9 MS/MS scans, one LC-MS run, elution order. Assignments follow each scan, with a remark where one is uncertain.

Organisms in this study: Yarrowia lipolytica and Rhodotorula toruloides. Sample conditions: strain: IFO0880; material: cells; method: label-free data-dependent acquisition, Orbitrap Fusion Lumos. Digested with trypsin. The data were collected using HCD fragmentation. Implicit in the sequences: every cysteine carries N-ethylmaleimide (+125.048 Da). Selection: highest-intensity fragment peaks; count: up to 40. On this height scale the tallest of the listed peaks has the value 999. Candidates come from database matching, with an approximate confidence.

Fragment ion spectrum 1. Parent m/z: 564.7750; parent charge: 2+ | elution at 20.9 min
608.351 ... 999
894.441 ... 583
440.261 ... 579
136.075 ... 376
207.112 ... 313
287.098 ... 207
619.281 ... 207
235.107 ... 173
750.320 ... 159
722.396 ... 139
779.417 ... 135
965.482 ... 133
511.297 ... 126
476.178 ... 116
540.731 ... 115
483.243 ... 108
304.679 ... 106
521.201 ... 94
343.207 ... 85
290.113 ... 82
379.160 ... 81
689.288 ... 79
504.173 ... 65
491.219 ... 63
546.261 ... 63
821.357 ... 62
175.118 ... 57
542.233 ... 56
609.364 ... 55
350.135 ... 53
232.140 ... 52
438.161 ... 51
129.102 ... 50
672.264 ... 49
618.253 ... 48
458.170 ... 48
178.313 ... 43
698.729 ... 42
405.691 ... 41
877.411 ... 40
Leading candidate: YAN[Deamidated]GNPAPPAR [very strong]
Bond coverage: 9 of 10; Order not fixed by the main ion series: P9-A10
Identified fragments: 136.075 [Imm-Y], 175.118 [y1], 207.112 [a2], 235.107 [b2], 287.098 [internal N[Deamidated]GN], 304.679 [y6++], 343.207 [y3], 350.135 [b3], 440.261 [y4], 483.243 [y10++], 504.173 [b5-NH3], 511.297 [y5], 521.201 [b5], 608.351 [y6], 618.253 [b6], 672.264 [b7-NH3], 689.288 [b7], 722.396 [y7], 779.417 [y8], 877.411 [y9-NH3], 894.441 [y9], 965.482 [y10]

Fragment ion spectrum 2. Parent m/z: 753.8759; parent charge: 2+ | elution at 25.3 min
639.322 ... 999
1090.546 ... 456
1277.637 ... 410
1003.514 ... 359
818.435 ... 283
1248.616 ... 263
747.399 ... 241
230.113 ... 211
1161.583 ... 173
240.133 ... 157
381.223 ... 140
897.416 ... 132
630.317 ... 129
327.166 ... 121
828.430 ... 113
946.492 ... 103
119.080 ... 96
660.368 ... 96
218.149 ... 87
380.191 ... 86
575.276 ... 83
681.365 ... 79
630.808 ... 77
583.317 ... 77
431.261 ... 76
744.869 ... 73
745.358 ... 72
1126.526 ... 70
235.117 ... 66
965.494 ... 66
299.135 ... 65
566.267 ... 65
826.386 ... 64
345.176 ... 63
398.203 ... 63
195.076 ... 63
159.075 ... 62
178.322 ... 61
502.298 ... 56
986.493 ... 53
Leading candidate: TQPTNHFTQAPHK [strong]
Bond coverage: 6 of 12; Order not fixed by the main ion series: T1-Q2, T4-N5, T8-A10, P11-K13
Identified fragments: 230.113 [b2], 235.117 [internal PH], 327.166 [b3], 381.223 [y3], 398.203 [internal TQAP], 630.317 [y11-H2O++], 630.808 [y11-NH3++], 639.322 [y11++], 681.365 [y6], 744.869 [precursor-H2O++], 745.358 [precursor-NH3++], 826.386 [b7], 828.430 [y7], 965.494 [y8], 1126.526 [b10], 1277.637 [y11]
Another precursor seems to contribute: ASVSASGQASSAANVAK [z=2] - 159.075 [b2], 218.149 [y2], 345.176 [b4], 431.261 [y4], 502.298 [y5], 660.368 [y7], 747.399 [y8], 818.435 [y9], 946.492 [y10], 1003.514 [y11], 1090.546 [y12], 1161.583 [y13], 1248.616 [y14]

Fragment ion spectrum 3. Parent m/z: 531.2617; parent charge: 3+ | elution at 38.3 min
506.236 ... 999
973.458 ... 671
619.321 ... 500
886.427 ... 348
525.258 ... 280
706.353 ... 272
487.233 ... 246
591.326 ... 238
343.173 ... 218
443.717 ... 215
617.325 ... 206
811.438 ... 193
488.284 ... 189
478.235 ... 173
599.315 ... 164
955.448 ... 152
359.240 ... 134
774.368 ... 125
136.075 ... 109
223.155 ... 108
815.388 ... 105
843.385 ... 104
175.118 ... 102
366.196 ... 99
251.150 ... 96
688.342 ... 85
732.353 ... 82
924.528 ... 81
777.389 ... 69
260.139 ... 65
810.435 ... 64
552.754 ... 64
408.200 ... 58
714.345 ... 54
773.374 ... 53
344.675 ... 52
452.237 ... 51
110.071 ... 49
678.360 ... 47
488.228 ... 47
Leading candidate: RGEYISAT[Dehydrated]DEEALR [moderate]; else RGEYISATD[Dehydrated]EEALR [very weak]
Identified fragments, assuming the first: 136.075 [Imm-Y], 175.118 [y1], 343.173 [b3], 344.675 [b6-H2O++], 359.240 [y3], 408.200 [y7++], 443.717 [y8++], 487.233 [y9++], 488.228 [b9++], 488.284 [y4], 506.236 [b4], 525.258 [precursor-H2O+++], 552.754 [b10++], 591.326 [a5], 599.315 [y5-H2O], 617.325 [y5], 619.321 [b5], 678.360 [a6], 688.342 [b6-H2O], 706.353 [b6], 714.345 [y6-H2O], 732.353 [y6], 777.389 [b7], 815.388 [y7], 886.427 [y8], 955.448 [y9-H2O], 973.458 [y9]

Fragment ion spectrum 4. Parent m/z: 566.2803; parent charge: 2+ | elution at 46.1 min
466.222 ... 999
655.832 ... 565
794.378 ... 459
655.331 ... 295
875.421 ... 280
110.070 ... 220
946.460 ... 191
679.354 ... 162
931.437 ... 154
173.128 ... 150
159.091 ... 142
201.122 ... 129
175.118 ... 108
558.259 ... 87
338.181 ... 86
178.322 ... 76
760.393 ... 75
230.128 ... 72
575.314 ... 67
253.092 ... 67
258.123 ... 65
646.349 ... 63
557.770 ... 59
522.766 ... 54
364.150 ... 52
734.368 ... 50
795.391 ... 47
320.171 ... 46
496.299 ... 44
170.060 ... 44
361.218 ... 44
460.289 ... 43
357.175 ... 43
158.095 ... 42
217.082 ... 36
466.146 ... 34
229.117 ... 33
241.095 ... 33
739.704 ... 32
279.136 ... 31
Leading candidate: SLHDNNYLR [very strong]
Bond coverage: 5 of 8; Order not fixed by the main ion series: N5-L8
Identified fragments: 110.070 [Imm-H], 158.095 [y1-NH3], 173.128 [a2], 175.118 [y1], 201.122 [b2], 253.092 [internal HD], 320.171 [b3-H2O], 338.181 [b3], 466.222 [y7++], 522.766 [y8++], 557.770 [precursor-NH3++], 679.354 [y5], 794.378 [y6], 931.437 [y7]

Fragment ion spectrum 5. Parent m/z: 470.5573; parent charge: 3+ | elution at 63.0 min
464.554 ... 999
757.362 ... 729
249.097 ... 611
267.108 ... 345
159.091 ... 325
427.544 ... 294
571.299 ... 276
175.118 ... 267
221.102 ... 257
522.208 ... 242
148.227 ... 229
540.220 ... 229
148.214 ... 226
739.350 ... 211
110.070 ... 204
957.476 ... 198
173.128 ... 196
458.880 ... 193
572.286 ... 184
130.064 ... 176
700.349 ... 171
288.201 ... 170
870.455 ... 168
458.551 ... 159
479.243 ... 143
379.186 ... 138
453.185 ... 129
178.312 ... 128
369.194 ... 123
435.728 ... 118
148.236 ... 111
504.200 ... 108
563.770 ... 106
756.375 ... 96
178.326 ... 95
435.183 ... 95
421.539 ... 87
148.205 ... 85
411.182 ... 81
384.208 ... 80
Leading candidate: EHWSLGEN[Ammonia-loss]WIR [moderate]
Identified fragments: 110.070 [Imm-H], 159.091 [Imm-W], 175.118 [y1], 249.097 [b2-H2O], 267.108 [b2], 288.201 [y2], 379.186 [y6++], 411.182 [b7-H2O++], 427.544 [y10+++], 435.183 [b3-H2O], 435.728 [y7++], 453.185 [b3], 464.554 [precursor-H2O+++], 479.243 [y8++], 522.208 [b4-H2O], 540.220 [b4], 563.770 [y9-NH3++], 571.299 [y4], 572.286 [y9++], 700.349 [y5], 739.350 [y6-H2O], 757.362 [y6], 870.455 [y7], 957.476 [y8]

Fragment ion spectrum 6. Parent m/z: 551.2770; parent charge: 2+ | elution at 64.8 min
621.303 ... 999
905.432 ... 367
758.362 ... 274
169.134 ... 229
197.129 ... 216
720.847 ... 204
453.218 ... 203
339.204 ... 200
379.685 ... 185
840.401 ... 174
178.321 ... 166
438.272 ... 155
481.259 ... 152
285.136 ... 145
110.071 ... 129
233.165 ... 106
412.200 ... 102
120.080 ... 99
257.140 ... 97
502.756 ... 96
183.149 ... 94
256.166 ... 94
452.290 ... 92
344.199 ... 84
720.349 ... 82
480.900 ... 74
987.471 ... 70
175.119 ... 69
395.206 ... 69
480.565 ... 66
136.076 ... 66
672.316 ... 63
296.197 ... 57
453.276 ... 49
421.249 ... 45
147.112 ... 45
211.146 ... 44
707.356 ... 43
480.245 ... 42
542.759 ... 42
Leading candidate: PVFHPEYGR [very strong]
Bond coverage: 6 of 8; Order not fixed by the main ion series: P5-E6, Y7-G8
Identified fragments: 110.071 [Imm-H], 120.080 [Imm-F], 136.076 [Imm-Y], 169.134 [a2], 175.119 [y1], 197.129 [b2], 257.140 [internal FH-CO], 285.136 [internal FH], 344.199 [b3], 379.685 [y6++], 395.206 [y3], 453.218 [y7++], 481.259 [b4], 502.756 [y8++], 621.303 [y5], 707.356 [b6], 758.362 [y6], 905.432 [y7], 987.471 [y8-NH3]

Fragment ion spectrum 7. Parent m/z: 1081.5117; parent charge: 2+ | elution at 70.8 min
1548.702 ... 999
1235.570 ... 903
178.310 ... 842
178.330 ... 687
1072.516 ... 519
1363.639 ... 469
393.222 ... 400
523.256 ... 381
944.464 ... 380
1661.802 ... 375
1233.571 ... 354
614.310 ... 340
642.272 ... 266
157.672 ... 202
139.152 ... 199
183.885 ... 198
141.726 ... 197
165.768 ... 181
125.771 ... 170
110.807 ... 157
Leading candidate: DVTANLGQQYQSTYEAFAR [strong]
Bond coverage: 7 of 18; Order not fixed by the main ion series: D1-N5, G7-Q8, S12-A16, F17-R19
Identified fragments: 393.222 [y3], 614.310 [b6], 944.464 [y8], 1072.516 [y9], 1235.570 [y10], 1363.639 [y11], 1548.702 [y13], 1661.802 [y14]

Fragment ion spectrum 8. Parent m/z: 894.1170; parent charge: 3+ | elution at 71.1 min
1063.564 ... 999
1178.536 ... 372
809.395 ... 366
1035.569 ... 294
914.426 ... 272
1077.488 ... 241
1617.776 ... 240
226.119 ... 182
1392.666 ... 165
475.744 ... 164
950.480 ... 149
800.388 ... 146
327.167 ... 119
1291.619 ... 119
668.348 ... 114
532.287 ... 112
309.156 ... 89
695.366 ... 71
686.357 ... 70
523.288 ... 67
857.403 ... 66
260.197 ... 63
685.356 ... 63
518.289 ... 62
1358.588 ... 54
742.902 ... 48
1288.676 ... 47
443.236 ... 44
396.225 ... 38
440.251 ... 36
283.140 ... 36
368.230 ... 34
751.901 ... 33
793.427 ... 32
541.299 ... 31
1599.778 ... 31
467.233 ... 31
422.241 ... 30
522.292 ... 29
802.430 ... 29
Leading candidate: TANRPQPQGIPQTLTYGGDYFDIK [very strong]
Bond coverage: 14 of 23; Order not fixed by the main ion series: T1-R4, P5-Q6, P7-G9, P11-Q12, F21-D22, I23-K24
Identified fragments: 226.119 [internal PQ], 260.197 [y2], 283.140 [internal PQG], 309.156 [internal PQT-H2O], 327.167 [internal PQT], 396.225 [internal PQGI], 440.251 [internal IPQT], 443.236 [b4], 467.233 [b9-NH3++], 475.744 [b9++], 522.292 [y4], 532.287 [b10++], 541.299 [internal PQTLT], 668.348 [b6], 685.356 [y5], 686.357 [b13-H2O++], 695.366 [b13++], 742.902 [b14-H2O++], 751.901 [b14++], 793.427 [b15-H2O++], 800.388 [y6], 802.430 [b15++], 809.395 [y14++], 857.403 [y7], 914.426 [y8], 950.480 [b9], 1035.569 [a10], 1063.564 [b10], 1077.488 [y9], 1178.536 [y10], 1288.676 [b12], 1291.619 [y11], 1392.666 [y12], 1599.778 [y14-H2O], 1617.776 [y14]

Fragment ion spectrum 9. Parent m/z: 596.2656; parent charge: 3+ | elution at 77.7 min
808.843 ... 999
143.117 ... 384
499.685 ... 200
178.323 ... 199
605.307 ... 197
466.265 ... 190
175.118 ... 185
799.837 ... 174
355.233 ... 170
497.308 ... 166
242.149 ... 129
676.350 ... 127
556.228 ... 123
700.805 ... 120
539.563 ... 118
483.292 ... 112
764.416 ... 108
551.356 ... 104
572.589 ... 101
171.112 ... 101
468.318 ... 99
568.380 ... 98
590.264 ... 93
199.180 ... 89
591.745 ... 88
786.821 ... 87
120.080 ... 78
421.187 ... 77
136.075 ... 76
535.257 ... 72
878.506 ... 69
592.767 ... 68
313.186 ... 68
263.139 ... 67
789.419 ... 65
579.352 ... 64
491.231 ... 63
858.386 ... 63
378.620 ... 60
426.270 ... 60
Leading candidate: AVSETDDLELAALMDR plus a calcium ion in place of two protons (+37.947 Da), site not determined [strong]
Identified fragments: 143.117 [a2], 171.112 [b2], 175.118 [y1], 421.187 [y3], 535.257 [y9++], 539.563 [y14+++], 572.589 [y15+++], 590.264 [precursor-H2O+++], 592.767 [y10++], 605.307 [y5], 676.350 [y6], 700.805 [y12++], 789.419 [y7], 799.837 [y14-H2O++], 808.843 [y14++], 858.386 [y15++]